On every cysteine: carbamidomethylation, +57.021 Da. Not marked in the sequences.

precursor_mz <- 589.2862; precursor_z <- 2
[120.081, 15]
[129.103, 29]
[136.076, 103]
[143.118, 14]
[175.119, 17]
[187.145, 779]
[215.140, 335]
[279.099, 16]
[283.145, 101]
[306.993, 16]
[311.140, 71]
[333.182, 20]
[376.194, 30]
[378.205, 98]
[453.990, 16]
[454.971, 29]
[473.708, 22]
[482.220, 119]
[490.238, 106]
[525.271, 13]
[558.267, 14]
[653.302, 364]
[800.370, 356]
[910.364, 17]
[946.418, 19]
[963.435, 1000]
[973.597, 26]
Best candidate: TIYFYNSNR
ID confidence: almost certain
PTMs: none; Precursor error: +1.3 ppm; Matched intensity: 94%; Bond coverage: 6 of 8; Protein match: Signal-transducing adaptor protein 2 (STAP2, Q9UGK3); Location: 47-55; Neutral mass: 1176.558 Da; Order not fixed by the main ion series: T1-I2, S7-N8
Peak annotations: 175.119 (y1+) | 376.194 (y3+) | 490.238 (y4+) | 653.302 (y5+) | 800.370 (y6+) | 963.435 (y7+) | 482.220 (y7++) | 215.140 (b2+) | 378.205 (b3+) | 525.271 (b4+) | 473.708 (y7-NH3++) | 187.145 (a2+) | 283.145 (internal YF-CO) | 311.140 (internal YF) | 120.081 (imm F) | 136.076 (imm Y)

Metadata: The analysed material came from Homo sapiens. How were the ions fragmented? By HCD.